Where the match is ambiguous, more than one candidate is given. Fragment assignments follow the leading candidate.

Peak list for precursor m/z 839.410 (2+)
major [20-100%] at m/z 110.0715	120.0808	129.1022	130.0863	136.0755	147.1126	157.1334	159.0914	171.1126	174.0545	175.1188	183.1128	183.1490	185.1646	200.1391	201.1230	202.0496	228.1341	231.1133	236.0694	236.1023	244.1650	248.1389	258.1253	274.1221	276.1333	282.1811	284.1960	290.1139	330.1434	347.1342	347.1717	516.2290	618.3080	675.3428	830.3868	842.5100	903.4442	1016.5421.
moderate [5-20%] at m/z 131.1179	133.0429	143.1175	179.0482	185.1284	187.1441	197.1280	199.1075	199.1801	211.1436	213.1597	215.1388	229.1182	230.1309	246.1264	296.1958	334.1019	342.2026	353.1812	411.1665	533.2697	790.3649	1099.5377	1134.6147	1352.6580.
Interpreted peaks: 120.0808 [F immonium], 129.1022 [y1-H2O], 130.0863 [y1-NH3], 147.1126 [y1], 159.0914 [W immonium], 248.1389 [a2], 258.1253 [b2-H2O], 276.1333 [b2], 330.1434 [b3-NH3], 342.2026 [LLD internal], 347.1717 [b3], 516.2290 [b4-NH3], 533.2697 [y5], 675.3428 [y7], 790.3649 [y8], 903.4442 [y9], 1016.5421 [y10]
Assignment: QFAWELLDAANNTGK
Certainty: very likely
Modified residues: none
Elemental formula: C75H112N20O24
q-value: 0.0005

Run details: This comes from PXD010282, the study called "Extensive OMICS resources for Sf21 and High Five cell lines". The study covers Spodoptera frugiperda and Trichoplusia ni. Recorded for this sample: strain: Sf21; material: cells; extract: tryptic peptides, high pH reversed-phase prefractionated; method: MaxQuant Andromeda peak list, HCD FTMS. The enzyme used for digestion was trypsin. Processing: isotope clusters collapsed and converted to charge 1; other peaks left as measured.